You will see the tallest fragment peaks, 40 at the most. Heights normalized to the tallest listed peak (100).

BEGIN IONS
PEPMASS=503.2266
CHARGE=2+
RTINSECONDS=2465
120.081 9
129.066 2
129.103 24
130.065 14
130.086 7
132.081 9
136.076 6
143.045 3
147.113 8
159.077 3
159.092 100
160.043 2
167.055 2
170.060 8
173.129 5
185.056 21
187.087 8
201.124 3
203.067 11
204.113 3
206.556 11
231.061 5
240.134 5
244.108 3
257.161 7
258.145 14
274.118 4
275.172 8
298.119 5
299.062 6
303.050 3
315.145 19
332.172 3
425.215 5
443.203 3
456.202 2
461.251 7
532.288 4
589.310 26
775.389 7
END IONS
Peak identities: {"147.113": "y1", "275.172": "y2", "461.251": "y3", "532.288": "y4", "589.310": "y5", "775.389": "y6", "231.061": "b2", "129.103": "y1-H2O", "130.086": "y1-NH3", "257.161": "y2-H2O", "258.145": "y2-NH3", "203.067": "a2", "129.066": "internal-GA", "244.108": "internal-WG", "315.145": "internal-WQ", "443.203": "internal-GAWQ", "159.092": "immonium W"}
Peptide matches:
1. DDWGAWQK (very strong)
Modifications: none
Chemical formula: C46H60N12O14
Monoisotopic mass: 1004.4352 Da
Precursor mass error: +3.4 ppm
Share of listed intensity explained: 64%
Bond coverage: 6 of 7
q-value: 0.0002
Protein's organism: Homo sapiens
Measured neutral mass: 1004.439 Da
Peptide ends: one end was not made by the enzyme

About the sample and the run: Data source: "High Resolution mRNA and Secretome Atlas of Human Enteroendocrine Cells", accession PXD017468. Source organism: Homo sapiens. Human gut organoids were induced to form enteroendocrine cells by transient NEUROG3 expression to map the hormones and peptides these cells secrete. Conditioned media from forskolin-stimulated organoids were split by a 10 kDa filter, and the endogenous peptide filtrate was analysed by LC-MS. Ileal enteroendocrine organoid secretomes are compared with control organoids in triplicate. Conditions of this sample: material: organoid conditioned medium; treatment: forskolin; dose: 10 µM; time: 24 h secretion after 5 days differentiation; extract: 10 kDa filtrate, endogenous peptides. Digestion was done with trypsin. The instrument in this experiment was Q Exactive HF; ions were fragmented by HCD.